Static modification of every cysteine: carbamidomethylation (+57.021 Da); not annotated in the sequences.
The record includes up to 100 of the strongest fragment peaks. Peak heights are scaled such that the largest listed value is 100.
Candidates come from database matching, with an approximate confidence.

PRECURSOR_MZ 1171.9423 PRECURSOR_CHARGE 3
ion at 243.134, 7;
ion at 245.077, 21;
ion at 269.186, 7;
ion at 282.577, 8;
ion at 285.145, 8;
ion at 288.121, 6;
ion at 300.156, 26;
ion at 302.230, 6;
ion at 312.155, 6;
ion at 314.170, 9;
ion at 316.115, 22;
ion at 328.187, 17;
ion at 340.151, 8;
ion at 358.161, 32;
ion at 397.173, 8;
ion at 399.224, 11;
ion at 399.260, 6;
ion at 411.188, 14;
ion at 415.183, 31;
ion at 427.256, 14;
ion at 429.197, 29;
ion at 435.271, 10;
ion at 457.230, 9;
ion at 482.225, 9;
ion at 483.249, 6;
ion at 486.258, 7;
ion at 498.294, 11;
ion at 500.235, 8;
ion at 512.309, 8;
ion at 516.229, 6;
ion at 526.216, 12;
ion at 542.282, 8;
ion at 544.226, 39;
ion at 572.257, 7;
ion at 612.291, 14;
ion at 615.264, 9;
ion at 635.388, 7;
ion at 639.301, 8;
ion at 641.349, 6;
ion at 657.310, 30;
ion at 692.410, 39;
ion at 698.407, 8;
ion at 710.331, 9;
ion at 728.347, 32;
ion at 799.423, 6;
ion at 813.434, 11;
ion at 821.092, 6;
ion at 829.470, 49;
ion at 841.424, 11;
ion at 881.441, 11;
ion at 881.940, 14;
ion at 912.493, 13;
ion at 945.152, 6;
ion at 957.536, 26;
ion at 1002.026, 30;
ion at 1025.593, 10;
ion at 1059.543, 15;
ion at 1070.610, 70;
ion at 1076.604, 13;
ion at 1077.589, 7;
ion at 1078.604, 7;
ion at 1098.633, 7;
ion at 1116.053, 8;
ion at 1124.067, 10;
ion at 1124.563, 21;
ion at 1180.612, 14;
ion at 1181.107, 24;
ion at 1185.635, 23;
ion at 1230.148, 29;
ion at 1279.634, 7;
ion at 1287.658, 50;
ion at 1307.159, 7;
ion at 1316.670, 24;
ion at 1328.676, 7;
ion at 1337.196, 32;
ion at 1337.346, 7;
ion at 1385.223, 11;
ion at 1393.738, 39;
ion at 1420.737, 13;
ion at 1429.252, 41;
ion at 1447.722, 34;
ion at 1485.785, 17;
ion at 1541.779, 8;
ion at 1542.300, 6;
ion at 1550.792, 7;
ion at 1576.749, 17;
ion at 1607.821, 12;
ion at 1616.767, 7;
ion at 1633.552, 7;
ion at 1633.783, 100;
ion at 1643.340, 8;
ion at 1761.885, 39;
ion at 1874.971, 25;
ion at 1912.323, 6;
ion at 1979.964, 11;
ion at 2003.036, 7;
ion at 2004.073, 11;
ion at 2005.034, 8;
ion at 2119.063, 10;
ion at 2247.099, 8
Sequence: DLADELALVDVIEDKLKGEMMDLQHGSLFLR - 99%
Modifications: none
Formula: C154H253N39O50S2
Theoretical neutral mass: 3512.7895 Da
Error: +4.4 ppm
Intensity explained: 80%
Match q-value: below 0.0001
Source protein: L-lactate dehydrogenase A chain (LDHA, P00338)
Peak annotations: 1633.783 = y14, 1070.610 = y9, 1287.658 = y22^2, 829.470 = y7, 1429.252 = y25^2, 1761.885 = y15, 692.410 = y6, 544.226 = b5, 1393.738 = y24^2, 1447.722 = y12, 1337.196 = y23^2, 728.347 = b7, 358.161 = internal DEL, 415.183 = b4, 1002.026 = y17^2, 657.310 = b6, 1230.148 = y21^2, 429.197 = internal LADE, 300.156 = b3, 957.536 = y8, 1874.971 = y16, 1316.670 = y11, 1181.107 = y20^2+i, 1185.635 = y10, 316.115 = internal ADE, 245.077 = internal DE, 1124.563 = y19^2+i, 1485.785 = y26^2, 1576.749 = y13, 328.187 = internal LVD, 1059.543 = y18^2, 427.256 = internal ELAL, 881.940 = y15^2+i, 1180.612 = y20^2, 1420.737 = y25-17^2, 526.216 = b5-18, 1607.821 = y28^2, 399.224 = internal ALVD, 841.424 = b8, 813.434 = a8, 1385.223 = y24-17^2, 881.441 = y15^2, 1124.067 = y19^2, 435.271 = y3, 314.170 = internal ELA, 457.230 = internal DVIE, 710.331 = b7-18, 397.173 = b4-18, 2247.099 = y19, 340.151 = internal DEL-18, 639.301 = b6-18, 1541.779 = y27-17^2, 1643.340 = y29^2, 486.258 = internal IEDK, 2003.036 = y17, 1328.676 = y23-17^2, 635.388 = y5, 243.134 = internal EL, 1616.767 = y14-17, 516.229 = a5

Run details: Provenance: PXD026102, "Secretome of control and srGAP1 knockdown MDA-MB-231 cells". The specimen is from Homo sapiens. The sample: strain: MDA-MB-231; material: conditioned medium (secretome); health: breast cancer; time: 48 h conditioning. Proteolysis: trypsin. What were the spectra measured on? Q Exactive HF.